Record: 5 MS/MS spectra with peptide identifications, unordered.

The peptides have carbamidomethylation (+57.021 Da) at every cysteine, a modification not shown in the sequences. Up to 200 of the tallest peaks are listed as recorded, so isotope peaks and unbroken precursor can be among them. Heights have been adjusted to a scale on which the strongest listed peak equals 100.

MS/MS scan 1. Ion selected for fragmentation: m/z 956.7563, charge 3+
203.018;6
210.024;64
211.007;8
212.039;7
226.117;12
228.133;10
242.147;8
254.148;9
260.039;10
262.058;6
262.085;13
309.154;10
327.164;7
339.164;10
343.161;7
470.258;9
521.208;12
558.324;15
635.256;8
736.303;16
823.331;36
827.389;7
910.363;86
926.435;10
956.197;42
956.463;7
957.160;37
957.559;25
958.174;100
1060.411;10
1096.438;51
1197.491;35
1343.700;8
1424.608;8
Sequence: ASLNDPQTVTCQENLTWSSTNGCER
Reliability: fairly confident
Alternative assignments: nothing close
Chemical formula: C115H182N36O46S2
Monoisotopic mass: 2867.2450 Da
Share of listed intensity explained: 48%
Protein: Zona pellucida sperm-binding protein 3 receptor (Zp3r, Q60736)
Measured neutral mass: 2867.247 Da
Stretches of unproven order: A1-T8, T10-E13, N14-L15, G22-R25
Peak annotations:
ion	m/z
int PQ	226.117
int LN	228.133
b3-H2O	254.148
int TC	262.085
int PQT-H2O	309.154
int PQT	327.164
int LND	343.161
y4	521.208
y5	635.256
y6	736.303
y7	823.331
b8	827.389
y8	910.363
b9	926.435
y9	1096.438
y10	1197.491
y12	1424.608

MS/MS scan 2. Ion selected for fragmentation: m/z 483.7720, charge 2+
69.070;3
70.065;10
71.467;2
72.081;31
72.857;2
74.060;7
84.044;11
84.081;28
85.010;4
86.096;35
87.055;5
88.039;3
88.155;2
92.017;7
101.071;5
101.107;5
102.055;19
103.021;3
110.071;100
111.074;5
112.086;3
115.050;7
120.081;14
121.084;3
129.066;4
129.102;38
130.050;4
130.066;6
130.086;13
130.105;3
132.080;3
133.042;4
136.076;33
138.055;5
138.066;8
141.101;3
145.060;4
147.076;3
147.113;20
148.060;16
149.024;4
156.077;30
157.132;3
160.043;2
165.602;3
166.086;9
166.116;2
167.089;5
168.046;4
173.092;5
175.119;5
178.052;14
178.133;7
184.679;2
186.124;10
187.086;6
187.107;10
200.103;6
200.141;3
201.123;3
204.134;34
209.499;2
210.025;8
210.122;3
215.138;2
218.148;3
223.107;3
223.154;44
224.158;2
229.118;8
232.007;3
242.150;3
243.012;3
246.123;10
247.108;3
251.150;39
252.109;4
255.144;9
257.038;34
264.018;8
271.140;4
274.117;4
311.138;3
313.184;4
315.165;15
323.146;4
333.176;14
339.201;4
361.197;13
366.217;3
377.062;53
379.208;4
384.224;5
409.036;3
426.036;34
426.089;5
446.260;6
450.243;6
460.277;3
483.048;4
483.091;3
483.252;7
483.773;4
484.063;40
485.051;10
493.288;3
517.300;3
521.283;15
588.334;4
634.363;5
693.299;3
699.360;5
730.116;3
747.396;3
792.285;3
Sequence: HLQAAIEGK
Reliability: confident
Alternative assignments: nothing close
Chemical formula: C42H71N13O13
Monoisotopic mass: 965.5294 Da
Share of listed intensity explained: 46%
Protein: Coiled-coil domain-containing protein 40 (Ccdc40, Q8BI79)
Measured neutral mass: 965.529 Da
Stretches of unproven order: H1-L2
Peak annotations:
ion	m/z
immonium E-H2O	84.044
immonium K-NH3	84.081
immonium L/I	86.096
immonium Q	101.071
immonium K	101.107
immonium E	102.055
immonium H	110.071
immonium H isotope	111.074
y1-H2O	129.102
y1-NH3	130.086
y1	147.113
y2-H2O	186.124
y2-NH3	187.107
y2	204.134
a2	223.154
a2 isotope	224.158
b2	251.150
int QAA	271.140
int LQA	313.184
y3-H2O	315.165
y3	333.176
b3-H2O	361.197
b3	379.208
int LQAA	384.224
y4	446.260
b4	450.243
precursor^2	483.773
a5	493.288
y5	517.300
b5	521.283
y6	588.334
b6	634.363
y7-NH3	699.360

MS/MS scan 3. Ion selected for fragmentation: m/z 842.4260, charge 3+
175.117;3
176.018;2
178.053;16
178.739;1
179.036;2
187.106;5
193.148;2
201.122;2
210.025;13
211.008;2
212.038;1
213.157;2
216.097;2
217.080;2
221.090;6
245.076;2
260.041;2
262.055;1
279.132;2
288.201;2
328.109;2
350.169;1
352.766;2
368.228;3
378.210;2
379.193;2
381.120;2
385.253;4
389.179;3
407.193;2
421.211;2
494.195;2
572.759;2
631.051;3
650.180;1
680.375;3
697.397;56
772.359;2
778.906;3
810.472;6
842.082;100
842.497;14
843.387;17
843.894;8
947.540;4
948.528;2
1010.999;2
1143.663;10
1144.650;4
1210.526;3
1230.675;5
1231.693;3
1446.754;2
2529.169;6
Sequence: SVYGVTDETQSQSPVHIPSQPIR
Reliability: confident
Alternative assignments: nothing close
Chemical formula: C109H173N31O38
Monoisotopic mass: 2524.2558 Da
Share of listed intensity explained: 35%
Protein: Regulator of G-protein signaling 6 (Rgs6, Q9Z2H2)
Measured neutral mass: 2524.256 Da
Stretches of unproven order: S1-V2, V5-Q12, P14-V15, P18-Q20
Peak annotations:
ion	m/z
y1	175.117
b2	187.106
int VT	201.122
int QS	216.097
int TD	217.080
int YG	221.090
int DE	245.076
y2	288.201
b3	350.169
y3-NH3	368.228
a4	379.193
y3	385.253
b4-H2O	389.179
b4	407.193
y6-NH3	680.375
y6	697.397
y14-NH3^2	778.906
y7	810.472
y8	947.540
y10	1143.663
y11	1230.675

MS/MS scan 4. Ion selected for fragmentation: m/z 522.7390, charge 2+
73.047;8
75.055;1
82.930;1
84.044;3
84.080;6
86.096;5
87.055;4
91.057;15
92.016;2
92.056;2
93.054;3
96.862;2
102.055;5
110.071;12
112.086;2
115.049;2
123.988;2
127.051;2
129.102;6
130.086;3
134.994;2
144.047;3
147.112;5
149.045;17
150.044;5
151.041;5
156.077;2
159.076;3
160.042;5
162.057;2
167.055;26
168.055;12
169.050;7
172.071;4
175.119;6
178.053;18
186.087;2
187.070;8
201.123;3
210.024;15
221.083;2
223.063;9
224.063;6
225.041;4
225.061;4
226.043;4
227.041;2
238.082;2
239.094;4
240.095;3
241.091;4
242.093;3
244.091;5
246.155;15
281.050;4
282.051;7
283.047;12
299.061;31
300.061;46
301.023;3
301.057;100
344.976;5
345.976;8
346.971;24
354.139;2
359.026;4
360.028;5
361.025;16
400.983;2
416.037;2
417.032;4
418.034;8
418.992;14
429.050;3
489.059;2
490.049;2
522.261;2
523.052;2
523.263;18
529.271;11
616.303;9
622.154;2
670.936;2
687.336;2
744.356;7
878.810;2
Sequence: GGGEGASPADAR
Reliability: fairly confident
Alternative assignments: nothing close
Chemical formula: C40H65N15O18
Monoisotopic mass: 1043.4632 Da
Share of listed intensity explained: 11%
Protein: Coiled-coil domain-containing protein 13 (Ccdc13, D3YV10)
Measured neutral mass: 1043.463 Da
Stretches of unproven order: P8-D10
Peak annotations:
ion	m/z
immonium E-H2O	84.044
a2	87.055
immonium E	102.055
immonium R-NH3	112.086
b2	115.049
b3	172.071
y1	175.119
y2	246.155
y5	529.271
y6	616.303
y7	687.336
y8	744.356

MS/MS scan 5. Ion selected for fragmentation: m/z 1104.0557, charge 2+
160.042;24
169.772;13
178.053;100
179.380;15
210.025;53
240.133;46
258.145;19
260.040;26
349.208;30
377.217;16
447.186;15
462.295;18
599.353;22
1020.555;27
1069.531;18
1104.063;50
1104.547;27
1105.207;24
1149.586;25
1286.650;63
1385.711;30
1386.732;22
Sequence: GSLFACSVVHEGLHNHLTTK
Reliability: fairly confident
Alternative assignments: nothing close
Chemical formula: C96H151N29O29S
Monoisotopic mass: 2206.0953 Da
Share of listed intensity explained: 41%
Measured neutral mass: 2206.097 Da
Stretches of unproven order: G1-L3, F4-V8, G12-N15, T18-K20
Peak annotations:
ion	m/z
b3-H2O	240.133
b3	258.145
y3	349.208
y4	462.295
y5	599.353
y9	1020.555
y10	1149.586
y11	1286.650
y12	1385.711

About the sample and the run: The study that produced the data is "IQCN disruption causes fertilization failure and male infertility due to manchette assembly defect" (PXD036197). Sample origin: Mus musculus. The study examines how loss of the IQ-motif protein IQCN causes sperm head defects and fertilization failure. Calmodulin was immunoprecipitated from testes of wild-type and Iqcn knockout mice (two per group) and co-precipitated proteins were quantified label-free by LC-MS to find calmodulin-binding proteins altered by IQCN loss. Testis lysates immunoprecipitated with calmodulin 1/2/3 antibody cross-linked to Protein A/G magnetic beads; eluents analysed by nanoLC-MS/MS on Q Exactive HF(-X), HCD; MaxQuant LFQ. Proteins were subjected to digestion with trypsin. What were the spectra measured on? Q Exactive HF. These are deconvoluted peaks, so an ion of higher charge, the precursor included, can appear at its 1+ m/z.